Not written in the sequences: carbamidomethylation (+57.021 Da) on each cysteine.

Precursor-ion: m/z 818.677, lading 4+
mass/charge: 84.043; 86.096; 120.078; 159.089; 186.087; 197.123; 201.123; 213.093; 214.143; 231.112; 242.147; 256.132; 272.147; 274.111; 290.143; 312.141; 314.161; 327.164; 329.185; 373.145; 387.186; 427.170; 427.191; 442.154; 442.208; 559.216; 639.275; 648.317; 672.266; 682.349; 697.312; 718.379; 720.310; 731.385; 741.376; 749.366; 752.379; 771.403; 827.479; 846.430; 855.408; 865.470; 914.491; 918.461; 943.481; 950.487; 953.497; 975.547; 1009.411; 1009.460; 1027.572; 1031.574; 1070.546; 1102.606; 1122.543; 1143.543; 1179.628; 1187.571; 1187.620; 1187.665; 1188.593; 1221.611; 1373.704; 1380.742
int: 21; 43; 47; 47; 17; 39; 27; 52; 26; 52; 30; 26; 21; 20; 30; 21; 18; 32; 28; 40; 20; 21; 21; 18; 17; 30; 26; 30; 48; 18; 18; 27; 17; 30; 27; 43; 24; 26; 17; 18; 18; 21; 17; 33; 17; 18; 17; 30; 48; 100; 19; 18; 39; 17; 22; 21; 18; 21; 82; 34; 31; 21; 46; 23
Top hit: QLSDAISIIGREDFPQKWPDLLTEMVNR
Match confidence: 0.90
Other possibilities: none close
Monoisotopic mass: 3270.6707 Da | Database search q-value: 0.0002 | From protein: Exportin-2 (CSE1L, P55060) | Location: 110-137 | Species: Homo sapiens | Order not shown by the fragments: Q1-L2, A5-K17, P19-D20, M25-R28
Fragment annotation:
  86.096 imm L/I
  120.078 imm F
  159.089 imm W
  242.147 b(2)+
  329.185 b(3)+
  427.191 b(4)-NH3+
  648.317 y(5)+
  749.366 y(6)+
  752.379 PQKWPD internal
  918.461 b(24)+++
  943.481 y(24)+++
  975.547 y(8)+
  1187.620 y(10)+
  1373.704 y(11)+
  1380.742 b(13)-H2O+

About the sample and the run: Sample organism: Homo sapiens. Shotgun proteome profiling of a human induced pluripotent stem cell line using a long monolithic silica C18 column without prefractionation. Replicate injections were measured to build a protein database; no experimental comparison is designed. Digestion of the proteins employed trypsin. Source instrument: TripleTOF 5600.